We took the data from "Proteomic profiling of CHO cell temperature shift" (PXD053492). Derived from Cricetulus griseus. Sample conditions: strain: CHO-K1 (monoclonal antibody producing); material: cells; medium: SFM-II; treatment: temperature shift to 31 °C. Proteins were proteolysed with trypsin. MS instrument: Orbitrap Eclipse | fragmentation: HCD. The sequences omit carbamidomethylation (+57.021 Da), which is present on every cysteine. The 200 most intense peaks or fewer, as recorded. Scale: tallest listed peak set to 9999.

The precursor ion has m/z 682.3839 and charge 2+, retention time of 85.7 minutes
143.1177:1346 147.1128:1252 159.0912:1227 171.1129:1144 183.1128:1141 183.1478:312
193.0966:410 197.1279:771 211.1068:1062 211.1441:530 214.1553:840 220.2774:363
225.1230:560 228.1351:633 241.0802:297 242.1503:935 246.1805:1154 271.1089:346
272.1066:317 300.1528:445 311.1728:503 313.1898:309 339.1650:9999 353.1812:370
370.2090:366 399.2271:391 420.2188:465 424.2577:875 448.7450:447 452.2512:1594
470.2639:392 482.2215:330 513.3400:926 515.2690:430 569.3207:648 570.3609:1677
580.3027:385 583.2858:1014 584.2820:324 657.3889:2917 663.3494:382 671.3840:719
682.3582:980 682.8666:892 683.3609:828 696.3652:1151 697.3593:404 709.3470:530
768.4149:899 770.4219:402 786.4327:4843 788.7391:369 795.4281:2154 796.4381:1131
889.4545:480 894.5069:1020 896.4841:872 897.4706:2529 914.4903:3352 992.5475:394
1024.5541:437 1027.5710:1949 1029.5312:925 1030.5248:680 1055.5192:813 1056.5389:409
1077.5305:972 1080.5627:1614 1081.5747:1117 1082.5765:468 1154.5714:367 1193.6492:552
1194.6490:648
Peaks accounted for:
420.2188,y4
583.2858,y5 +Y
696.3652,y6 +L
795.4281,y7 +V
894.5069,y8 +V
1080.5627,y10 +GE
1193.6492,y11 +L
171.1129,b2 +AV
470.2639,b5 +LGE
569.3207,b6 +V
452.2512,b5-H2O
143.1177,a2
796.4381,y7 13C
1081.5747,y10 13C
1082.5765,y10 13C2
1194.6490,y11 13C
Rank 1: AVLGEVVLYSGTR - very high
Calculated mass: 1362.7507 Da
Error: +1.9 ppm
Bonds covered: 7 of 12
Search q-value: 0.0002
Neutral mass: 1362.753 Da